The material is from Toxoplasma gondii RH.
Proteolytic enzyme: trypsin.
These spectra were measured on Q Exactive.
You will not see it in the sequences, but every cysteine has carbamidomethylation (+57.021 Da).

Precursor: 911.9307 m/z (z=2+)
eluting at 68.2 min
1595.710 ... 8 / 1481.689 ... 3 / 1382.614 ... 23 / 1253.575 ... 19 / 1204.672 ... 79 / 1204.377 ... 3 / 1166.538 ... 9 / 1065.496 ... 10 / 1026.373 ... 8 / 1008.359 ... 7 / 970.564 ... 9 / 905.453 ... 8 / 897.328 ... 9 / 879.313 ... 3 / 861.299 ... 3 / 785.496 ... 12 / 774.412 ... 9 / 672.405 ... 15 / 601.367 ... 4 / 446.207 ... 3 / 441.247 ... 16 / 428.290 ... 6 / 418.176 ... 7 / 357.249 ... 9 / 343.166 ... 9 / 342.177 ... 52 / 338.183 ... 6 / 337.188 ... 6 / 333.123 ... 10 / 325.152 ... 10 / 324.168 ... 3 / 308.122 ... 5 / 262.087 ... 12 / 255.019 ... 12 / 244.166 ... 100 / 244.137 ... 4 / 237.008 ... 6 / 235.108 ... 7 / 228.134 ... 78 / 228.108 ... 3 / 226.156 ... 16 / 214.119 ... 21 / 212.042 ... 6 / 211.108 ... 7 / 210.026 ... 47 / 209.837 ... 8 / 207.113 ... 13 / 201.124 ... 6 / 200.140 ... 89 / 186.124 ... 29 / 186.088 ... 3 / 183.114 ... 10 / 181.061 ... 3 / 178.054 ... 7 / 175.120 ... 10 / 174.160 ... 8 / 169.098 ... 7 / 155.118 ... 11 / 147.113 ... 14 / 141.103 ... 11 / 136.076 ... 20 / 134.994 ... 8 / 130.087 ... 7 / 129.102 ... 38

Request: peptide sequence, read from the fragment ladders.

Charge 2+ and m/z 911.9307 put the neutral mass of the precursor at 1821.847 Da.

The y ladder begins at 19.018 (water plus a proton) and is read from the C-terminus:
y1 147.113: +128.095 = K
y2 244.166: +97.053 = P
y3 357.249: +113.083 = L/I
y4 428.290: +71.041 = A
y? 774.412: +346.122 = a gap that fits C(+57.02) + W (order open)
y? 905.453: +131.041 = M
y? 1065.496: +160.043 = C(+57.02)
y? 1166.538: +101.042 = T
y? 1253.575: +87.037 = S
y? 1382.614: +129.039 = E
y? 1481.689: +99.075 = V
Interval from the last y ion to the full peptide (MH+): 341.17 = an unread stretch

Stepping through the b ions from the N-terminus, beginning from a proton (1.007):
b2 228.134: +227.127 = a gap that fits A + R, or L/I + N, or Q + V (order open)
b3 342.177: +114.043 = N
b4 441.247: +99.070 = V

That gives {227.127}NVESTCM{346.122}ALPK; these steps do not settle the rest. L = Leu or Ile.

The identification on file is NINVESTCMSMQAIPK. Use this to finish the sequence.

Gap 227.127 -> NI (227.127)
Gap 346.122 -> SMQ (346.131)
Whole peptide: calculated 1821.842 Da, measured 1821.847.

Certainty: confident, 99%
What each peak is: 244.166 -> y2, 200.140 -> a2, 228.134 -> b2, 342.177 -> b3, 129.102 -> y1-H2O, 186.124 -> int(NV-CO), 1382.614 -> y12, 214.119 -> int(NV), 1253.575 -> y11, 226.156 -> y2-H2O, 441.247 -> b4, 147.113 -> y1, 262.087 -> int(TC), 325.152 -> b3-NH3, 1065.496 -> y9, 774.412 -> y7, 1166.538 -> y10, 357.249 -> y3, 1595.710 -> y14, 905.453 -> y8, 211.108 -> b2-NH3, 418.176 -> int(SMQA), 130.087 -> y1-NH3, 428.290 -> y4, 1481.689 -> y13, 324.168 -> b3-H2O